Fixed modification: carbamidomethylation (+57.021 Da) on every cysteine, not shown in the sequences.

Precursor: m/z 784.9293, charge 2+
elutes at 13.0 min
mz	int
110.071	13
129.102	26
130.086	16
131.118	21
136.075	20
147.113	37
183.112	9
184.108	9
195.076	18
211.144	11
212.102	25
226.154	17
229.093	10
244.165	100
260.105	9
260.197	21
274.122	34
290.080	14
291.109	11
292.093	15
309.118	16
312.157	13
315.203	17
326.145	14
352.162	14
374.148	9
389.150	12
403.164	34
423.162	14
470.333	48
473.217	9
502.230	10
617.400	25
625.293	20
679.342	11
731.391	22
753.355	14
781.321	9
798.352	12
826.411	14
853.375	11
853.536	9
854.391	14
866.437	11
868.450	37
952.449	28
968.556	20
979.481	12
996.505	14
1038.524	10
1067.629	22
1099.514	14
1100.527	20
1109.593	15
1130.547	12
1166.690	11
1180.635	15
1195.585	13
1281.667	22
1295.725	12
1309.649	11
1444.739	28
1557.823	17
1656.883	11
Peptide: LCEVVDHVFPLLK - near certain
Modifications: only the fixed ones; Chemical formula: C73H117N17O19S; Calculated monoisotopic mass: 1567.8432 Da; Precursor mass error: +0.5 ppm; Intensity explained: 39%; Backbone bonds with an ion: 10 of 12; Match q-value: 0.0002; Observed mass: 1567.844 Da; Residues the ladder does not order: L1-C2, P10-L11
Peak assignments:
| m/z | ion |
|---|---|
| 110.071 | immonium H |
| 129.102 | y1-H2O |
| 130.086 | y1-NH3 |
| 147.113 | y1 |
| 260.197 | y2 |
| 274.122 | b2 |
| 352.162 | int(VDH) |
| 389.150 | int(CEV) |
| 403.164 | b3 |
| 470.333 | y4 |
| 502.230 | b4 |
| 617.400 | y5 |
| 853.375 | b7 |
| 853.536 | y7 |
| 952.449 | b8 |
| 968.556 | y8 |
| 1067.629 | y9 |
| 1099.514 | b9 |
| 1166.690 | y10 |
| 1281.667 | a11 |
| 1295.725 | y11 |
| 1309.649 | b11 |
Looks chimeric with: NPNNMQVLYTALQHSSELAPK/3 at m/z 785.73, with b2 212.102, y2 244.165, y3 315.203, b3 326.145, y7 731.391, b7 798.352, y8 868.450, y9 996.505, y10 1109.593, y11 1180.635, y13 1444.739, y14 1557.823, y15 1656.883

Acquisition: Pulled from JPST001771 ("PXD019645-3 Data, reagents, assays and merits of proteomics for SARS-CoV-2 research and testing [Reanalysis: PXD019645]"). The sample: material: cells. Digestion protease: trypsin. Source instrument: Orbitrap Fusion Lumos.